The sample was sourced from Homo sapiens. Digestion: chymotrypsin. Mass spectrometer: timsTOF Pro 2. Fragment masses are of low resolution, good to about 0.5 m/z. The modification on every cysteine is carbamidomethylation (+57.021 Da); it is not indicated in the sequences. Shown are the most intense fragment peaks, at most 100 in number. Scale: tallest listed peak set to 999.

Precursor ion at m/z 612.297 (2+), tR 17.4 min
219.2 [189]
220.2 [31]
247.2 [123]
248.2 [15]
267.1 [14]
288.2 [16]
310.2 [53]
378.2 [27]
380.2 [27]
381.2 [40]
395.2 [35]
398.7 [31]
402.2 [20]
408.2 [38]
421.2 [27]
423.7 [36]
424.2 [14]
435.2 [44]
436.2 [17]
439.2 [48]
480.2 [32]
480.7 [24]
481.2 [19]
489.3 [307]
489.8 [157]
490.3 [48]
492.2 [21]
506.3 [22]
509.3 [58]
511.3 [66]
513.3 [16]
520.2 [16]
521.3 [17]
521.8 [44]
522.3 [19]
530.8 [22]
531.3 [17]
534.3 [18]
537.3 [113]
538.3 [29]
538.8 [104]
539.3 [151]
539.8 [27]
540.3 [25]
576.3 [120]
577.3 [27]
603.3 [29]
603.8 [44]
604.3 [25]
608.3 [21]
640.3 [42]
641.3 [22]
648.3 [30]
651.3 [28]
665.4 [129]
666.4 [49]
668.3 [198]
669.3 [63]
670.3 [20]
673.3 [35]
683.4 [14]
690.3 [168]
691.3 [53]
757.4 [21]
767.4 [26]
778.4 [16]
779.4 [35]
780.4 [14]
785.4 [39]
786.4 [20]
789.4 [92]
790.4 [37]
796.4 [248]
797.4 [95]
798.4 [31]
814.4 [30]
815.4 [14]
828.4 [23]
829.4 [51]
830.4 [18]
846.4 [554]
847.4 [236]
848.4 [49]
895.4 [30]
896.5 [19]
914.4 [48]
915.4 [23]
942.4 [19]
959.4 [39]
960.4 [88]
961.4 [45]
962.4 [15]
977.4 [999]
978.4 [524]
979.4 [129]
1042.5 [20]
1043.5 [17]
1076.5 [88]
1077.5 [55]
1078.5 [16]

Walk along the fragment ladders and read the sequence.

The precursor has m/z 612.297 and charge 2+, which gives a neutral mass of 1222.579 Da.

y ladder from the C-terminus, baseline water + proton = 19.018:
y2 310.2: +291.2 = a gap that fits C(+57.02) + M, or K/Q + Y (order open)
y3 439.2: +129.0 = E
y4 576.3: +137.1 = H
y5 690.3: +114.0 = N
y6 789.4: +99.1 = V
y7 846.4: +57.0 = G
y8 977.4: +131.0 = M
y9 1076.5: +99.1 = V
Difference between MH+ and the last y ion: 147.1 = F

b fragments, read from the N-terminus, starting with one proton (1.007):
b2 247.2: +246.2 = a gap that fits D + M, or F + V, or M(+15.99) + V (order open)
b3 378.2: +131.0 = M
b4 435.2: +57.0 = G
b5 534.3: +99.1 = V
b6 648.3: +114.0 = N
b7 785.4: +137.1 = H
b8 914.4: +129.0 = E
b9 1042.5: +128.1 = K/Q
Subtract the last b ion from the whole peptide (MH+, less water): 163.1 = Y

Matched to FVMGVNHEKY, 1222.580 Da calc. The masses do not tell K from Q, so that choice is not read from the ladders.

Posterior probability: 0.99
Peak identities: 310.2 = y_2, 439.2 = y_3, 576.3 = y_4, 690.3 = y_5, 789.4 = y_6, 395.2 = y_6²⁺, 846.4 = y_7, 423.7 = y_7²⁺, 977.4 = y_8, 489.3 = y_8²⁺, 1076.5 = y_9, 538.8 = y_9²⁺, 247.2 = b_2, 378.2 = b_3, 435.2 = b_4, 534.3 = b_5, 648.3 = b_6, 785.4 = b_7, 914.4 = b_8, 1042.5 = b_9, 421.2 = y_3-H2O, 673.3 = y_5-NH3, 828.4 = y_7-H2O, 829.4 = y_7-NH3, 959.4 = y_8-H2O, 960.4 = y_8-NH3, 767.4 = b_7-H2O, 219.2 = a_2, 506.3 = a_5, 757.4 = a_7, 436.2 = b_4 13C, 577.3 = y_4 13C, 691.3 = y_5 13C, 786.4 = b_7 13C, 790.4 = y_6 13C, 830.4 = y_7-NH3 13C, 847.4 = y_7 13C, 915.4 = b_8 13C, 961.4 = y_8-NH3 13C, 978.4 = y_8 13C, 1077.5 = y_9 13C